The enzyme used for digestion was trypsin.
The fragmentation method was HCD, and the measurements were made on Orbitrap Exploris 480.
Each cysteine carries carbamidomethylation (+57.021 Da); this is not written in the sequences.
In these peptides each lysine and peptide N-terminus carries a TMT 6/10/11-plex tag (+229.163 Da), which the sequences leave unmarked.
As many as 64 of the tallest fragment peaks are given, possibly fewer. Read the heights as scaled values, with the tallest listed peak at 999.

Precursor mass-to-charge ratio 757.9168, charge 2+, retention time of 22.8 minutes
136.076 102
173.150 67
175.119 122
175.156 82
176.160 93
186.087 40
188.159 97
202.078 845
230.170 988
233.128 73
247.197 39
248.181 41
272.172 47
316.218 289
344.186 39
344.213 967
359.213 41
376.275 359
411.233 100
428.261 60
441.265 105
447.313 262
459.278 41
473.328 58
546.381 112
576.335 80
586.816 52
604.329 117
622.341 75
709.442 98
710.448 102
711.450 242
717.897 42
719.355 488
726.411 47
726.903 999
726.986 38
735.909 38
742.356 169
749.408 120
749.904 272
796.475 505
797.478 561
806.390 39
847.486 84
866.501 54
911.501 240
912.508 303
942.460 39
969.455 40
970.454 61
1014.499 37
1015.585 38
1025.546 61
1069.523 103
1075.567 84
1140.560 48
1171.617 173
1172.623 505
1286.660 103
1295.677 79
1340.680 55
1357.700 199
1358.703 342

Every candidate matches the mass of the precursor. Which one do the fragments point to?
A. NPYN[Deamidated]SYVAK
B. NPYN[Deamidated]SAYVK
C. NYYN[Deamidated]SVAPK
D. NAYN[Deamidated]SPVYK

A. Ion matches (b and y): 13 for A, 10 for B, 4 for C and 3 for D.

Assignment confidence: 0.99
Assigned peaks: y1 376.28; y2 447.31; y3 546.38; y4 709.44; y5 796.48; y6 911.50; y8 1171.62; b1 344.21; b2 441.27; b3 604.33; b4 719.36; b5 806.39; b6 969.46; a1 316.22; a3 576.34; parent-NH3++ 749.41; immonium Y 136.08; intact tag 230.17